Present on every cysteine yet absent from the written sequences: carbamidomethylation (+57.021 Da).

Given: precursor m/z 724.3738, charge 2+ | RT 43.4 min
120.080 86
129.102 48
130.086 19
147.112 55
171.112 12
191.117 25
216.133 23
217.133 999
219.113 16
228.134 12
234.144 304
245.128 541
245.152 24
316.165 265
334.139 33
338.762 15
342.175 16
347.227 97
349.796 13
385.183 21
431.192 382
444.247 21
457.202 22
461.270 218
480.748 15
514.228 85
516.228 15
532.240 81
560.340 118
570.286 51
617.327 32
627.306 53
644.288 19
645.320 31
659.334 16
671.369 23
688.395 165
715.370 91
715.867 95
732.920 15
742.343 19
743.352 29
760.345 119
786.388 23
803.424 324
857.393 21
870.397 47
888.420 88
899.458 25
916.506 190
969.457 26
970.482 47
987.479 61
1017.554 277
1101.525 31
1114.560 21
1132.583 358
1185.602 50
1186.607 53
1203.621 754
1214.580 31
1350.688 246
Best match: PFADTLN(+0.98)QVNISK (99%)
PTMs: deamidation on N7 | Molecular formula: C64H102N16O22 | Theoretical neutral mass: 1446.7355 Da | Mass error: -1.7 ppm | Matched intensity: 93% | Cleavages seen: 12 of 12 | Protein's organism: Homo sapiens | Neutral mass: 1446.733 Da
Ions assigned:
120.080 imm(F)
129.102 y1-H2O
130.086 y1-NH3
147.112 y1
191.117 int. FA-CO
216.133 y2-H2O
217.133 a2
219.113 int. FA
228.134 int. QV
234.144 y2
245.128 b2
316.165 b3
334.139 int. FAD
342.175 int. QVN
347.227 y3
431.192 b4
444.247 y4-NH3
457.202 int. N(+0.98)QVN
461.270 y4
514.228 b5-H2O
532.240 b5
560.340 y5
617.327 a6
627.306 b6-H2O
645.320 b6
671.369 y6-NH3
688.395 y6
715.370 prec-H2O(2+)
715.867 prec-NH3(2+)
742.343 b7-H2O
760.345 b7
786.388 y7-NH3
803.424 y7
870.397 b8-H2O
916.506 y8
969.457 b9-H2O
987.479 b9
1017.554 y9
1101.525 b10
1114.560 y10-H2O
1132.583 y10
1185.602 y11-H2O
1186.607 y11-NH3
1203.621 y11
1350.688 y12

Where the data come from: Organism of origin: Homo sapiens. Proteins were cut into peptides with trypsin. MS/MS fragmentation: HCD.